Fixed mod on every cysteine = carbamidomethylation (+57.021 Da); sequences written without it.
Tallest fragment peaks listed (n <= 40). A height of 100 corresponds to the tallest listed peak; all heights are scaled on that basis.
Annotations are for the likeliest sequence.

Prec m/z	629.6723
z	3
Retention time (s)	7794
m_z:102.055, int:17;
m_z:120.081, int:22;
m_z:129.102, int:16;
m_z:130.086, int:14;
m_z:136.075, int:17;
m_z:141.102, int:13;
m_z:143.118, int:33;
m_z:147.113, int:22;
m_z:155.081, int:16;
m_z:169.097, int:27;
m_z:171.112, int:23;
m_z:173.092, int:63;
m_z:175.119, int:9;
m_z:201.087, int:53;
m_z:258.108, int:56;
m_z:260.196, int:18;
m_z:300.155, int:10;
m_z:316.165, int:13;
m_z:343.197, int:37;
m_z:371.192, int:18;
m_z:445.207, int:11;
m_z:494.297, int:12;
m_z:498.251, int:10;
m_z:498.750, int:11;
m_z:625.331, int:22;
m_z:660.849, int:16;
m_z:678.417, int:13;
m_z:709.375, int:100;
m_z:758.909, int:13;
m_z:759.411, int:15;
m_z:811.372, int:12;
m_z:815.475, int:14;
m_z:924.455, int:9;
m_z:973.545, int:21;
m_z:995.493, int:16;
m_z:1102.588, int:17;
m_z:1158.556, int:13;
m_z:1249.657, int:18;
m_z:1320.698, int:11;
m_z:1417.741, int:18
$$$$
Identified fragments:
m/z 102.055: imm(E)
m/z 120.081: imm(F)
m/z 129.102: y1-H2O
m/z 130.086: y1-NH3
m/z 136.075: imm(Y)
m/z 141.102: internal-PA-CO
m/z 143.118: internal-GI-CO
m/z 147.113: y1
m/z 169.097: internal-PA
m/z 171.112: internal-GI
m/z 173.092: a2
m/z 201.087: b2
m/z 258.108: b3
m/z 260.196: y2
m/z 300.155: internal-EGI
m/z 316.165: internal-PAF
m/z 343.197: a4
m/z 371.192: b4
m/z 445.207: internal-PAFE
m/z 494.297: y4
m/z 625.331: y11^2
m/z 660.849: y12^2
m/z 678.417: y6
m/z 709.375: y13^2
m/z 758.909: y14^2
m/z 759.411: y14^2 13C
m/z 815.475: y7
m/z 973.545: y9
m/z 1102.588: y10
m/z 1249.657: y11
m/z 1320.698: y12
m/z 1417.741: y13
Shortlist:
#1 AEGIVPAFESAHAIAYLK [confident, 99%]
Chemical formula: C88H135N21O25
Theoretical neutral mass: 1885.9938 Da
Precursor mass error: +0.7 ppm
Precursor neutral mass: 1885.995 Da

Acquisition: Proteins extracted in Laemmli buffer with DTT, sonication, 95 °C, then urea; SDS-PAGE in-gel tryptic digest; label-free nanoLC-MS/MS on C18 with Q Exactive HF, data-dependent top-20 HCD; X!Tandem search against metagenomes. Sample conditions: organism: microbial mat metagenome (Epsilon- and Gammaproteobacteria); material: filamentous microbial biofilm; setting: shallow-water marine gas vent, about 3 m depth; extract: total protein, Laemmli buffer and urea, in-gel trypsin digest; method: label-free nanoLC-MS/MS, C18, Q Exactive HF, data-dependent acquisition. The sample was digested using trypsin.